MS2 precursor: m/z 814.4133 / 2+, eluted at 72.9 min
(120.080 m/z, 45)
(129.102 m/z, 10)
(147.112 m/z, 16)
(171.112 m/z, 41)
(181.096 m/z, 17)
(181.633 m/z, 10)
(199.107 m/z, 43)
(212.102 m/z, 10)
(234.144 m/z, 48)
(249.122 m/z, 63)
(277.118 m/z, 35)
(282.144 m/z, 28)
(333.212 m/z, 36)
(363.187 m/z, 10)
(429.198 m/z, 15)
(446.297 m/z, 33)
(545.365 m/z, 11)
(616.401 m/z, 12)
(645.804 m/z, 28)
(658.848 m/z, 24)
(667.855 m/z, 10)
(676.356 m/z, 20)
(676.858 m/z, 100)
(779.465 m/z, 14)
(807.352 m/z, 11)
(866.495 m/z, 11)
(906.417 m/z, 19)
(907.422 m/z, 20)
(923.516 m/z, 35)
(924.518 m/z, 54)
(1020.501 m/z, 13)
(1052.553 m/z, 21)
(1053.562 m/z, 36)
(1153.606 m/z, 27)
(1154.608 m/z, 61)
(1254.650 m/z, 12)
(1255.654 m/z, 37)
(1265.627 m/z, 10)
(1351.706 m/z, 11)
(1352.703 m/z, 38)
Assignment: FEPTTEGSYAVIVSK - high, 99%
Formula: C74H114N16O25
Calculated mass: 1626.8141 Da
Backbone bonds with an ion: 13 of 14
Neutral mass: 1626.812 Da
Annotated peaks: 120.080 (imm. F) | 129.102 (y1-H2O) | 147.112 (y1) | 171.112 (internal-AV) | 181.096 (internal-PT-H2O) | 199.107 (internal-PT) | 234.144 (y2) | 249.122 (a2) | 277.118 (b2) | 333.212 (y3) | 429.198 (internal-EPTT) | 446.297 (y4) | 545.365 (y5) | 616.401 (y6) | 676.356 (y13++) | 779.465 (y7) | 866.495 (y8) | 923.516 (y9) | 1052.553 (y10) | 1153.606 (y11) | 1254.650 (y12) | 1351.706 (y13)

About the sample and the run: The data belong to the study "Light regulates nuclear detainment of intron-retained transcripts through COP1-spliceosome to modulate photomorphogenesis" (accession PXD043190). Organism(s): Arabidopsis thaliana. Sample details: genotype: DCS1 overexpression (YFP tag); treatment: immunoprecipitation bait DCS1 (YFP tag). Peptides were produced with trypsin as the protease. Instrument = Orbitrap Fusion; fragmentation = HCD.